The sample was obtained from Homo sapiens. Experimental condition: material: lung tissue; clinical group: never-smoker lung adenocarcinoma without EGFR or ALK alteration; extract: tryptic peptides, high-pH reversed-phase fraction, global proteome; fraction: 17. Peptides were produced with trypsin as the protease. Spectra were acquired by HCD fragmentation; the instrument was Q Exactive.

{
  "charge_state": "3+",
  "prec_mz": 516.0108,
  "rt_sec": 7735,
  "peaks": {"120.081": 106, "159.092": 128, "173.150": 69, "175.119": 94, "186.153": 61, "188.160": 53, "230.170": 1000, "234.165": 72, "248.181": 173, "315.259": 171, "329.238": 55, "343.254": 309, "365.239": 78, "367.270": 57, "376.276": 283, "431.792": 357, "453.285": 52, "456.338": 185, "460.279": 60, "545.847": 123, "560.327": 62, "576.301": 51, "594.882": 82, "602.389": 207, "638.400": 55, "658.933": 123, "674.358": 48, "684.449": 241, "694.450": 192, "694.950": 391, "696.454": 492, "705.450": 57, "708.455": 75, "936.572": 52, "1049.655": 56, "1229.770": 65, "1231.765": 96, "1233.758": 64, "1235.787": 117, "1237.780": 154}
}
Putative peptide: [+229.1629]-LIIDEK[+229.1629]K[+229.1629], 99%
Mods: a TMT 6/10/11-plex tag on the N-terminus, a TMT 6/10/11-plex tag on K6 and a TMT 6/10/11-plex tag on K7
Elemental formula: C63[13C]12H131N12[15N]3O18
Monoisotopic mass: 1545.0110 Da
Precursor mass error: -0.3 ppm
Bond coverage: 5 of 6
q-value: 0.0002
Species: Homo sapiens
Order not shown by the fragments: I3-D4
Fragment annotation:
- 230.17: cleaved tag
- 315.26: a1
- 343.25: b1
- 367.27: y2 2+
- 376.28: y1
- 431.79: y3 2+
- 456.34: b2
- 545.85: y5 2+
- 602.39: y6 2+
- 684.45: b4